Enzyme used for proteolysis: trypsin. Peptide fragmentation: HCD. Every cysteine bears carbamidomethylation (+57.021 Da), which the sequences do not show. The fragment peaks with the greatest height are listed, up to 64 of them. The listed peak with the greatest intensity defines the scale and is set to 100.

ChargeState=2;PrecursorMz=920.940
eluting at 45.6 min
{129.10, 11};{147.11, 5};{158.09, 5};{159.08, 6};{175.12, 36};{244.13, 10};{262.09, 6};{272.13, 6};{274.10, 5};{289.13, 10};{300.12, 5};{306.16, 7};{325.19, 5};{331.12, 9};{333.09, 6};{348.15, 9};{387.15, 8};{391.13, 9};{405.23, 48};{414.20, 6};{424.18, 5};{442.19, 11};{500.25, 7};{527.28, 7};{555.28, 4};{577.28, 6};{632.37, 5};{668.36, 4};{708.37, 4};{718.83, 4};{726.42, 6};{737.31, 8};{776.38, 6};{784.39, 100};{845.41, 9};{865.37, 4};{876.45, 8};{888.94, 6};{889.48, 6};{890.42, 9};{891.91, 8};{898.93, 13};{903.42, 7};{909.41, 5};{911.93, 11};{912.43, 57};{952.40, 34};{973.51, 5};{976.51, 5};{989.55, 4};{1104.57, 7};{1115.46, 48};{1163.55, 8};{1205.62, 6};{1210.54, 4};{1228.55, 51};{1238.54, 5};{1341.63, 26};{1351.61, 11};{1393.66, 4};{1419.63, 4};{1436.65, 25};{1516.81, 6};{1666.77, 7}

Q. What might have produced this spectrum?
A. [Carbamyl]-VGDGKILYSQCGDVMR
Estimated probability: 0.99

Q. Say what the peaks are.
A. 158.09 (y1-17), 175.12 (y1), 272.13 (internal GDV), 289.13 (y2-17), 306.16 (y2), 333.09 (internal CGD), 405.23 (y3), 500.25 (b5), 577.28 (y5), 718.83 (b13^2), 726.42 (b7), 737.31 (y6), 865.37 (y7), 889.48 (b8), 911.93 (p-18^2), 912.43 (p-17^2), 952.40 (y8), 976.51 (b9), 1104.57 (b10), 1115.46 (y9), 1210.54 (y10-18), 1228.55 (y10), 1341.63 (y11), 1419.63 (b13-17), 1436.65 (b13), 1666.77 (b15)

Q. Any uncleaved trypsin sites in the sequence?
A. n = 1; after K5.

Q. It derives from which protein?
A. Myosin light chain 6B (MYL6B, P14649), residues 79 to 94.

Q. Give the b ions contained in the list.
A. b5, b7, b8, b9, b10, b13 and b15.

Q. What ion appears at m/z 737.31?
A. The annotation at m/z 737.31 is y6, which stands for the last 6 residues (CGDVMR), charge 1+.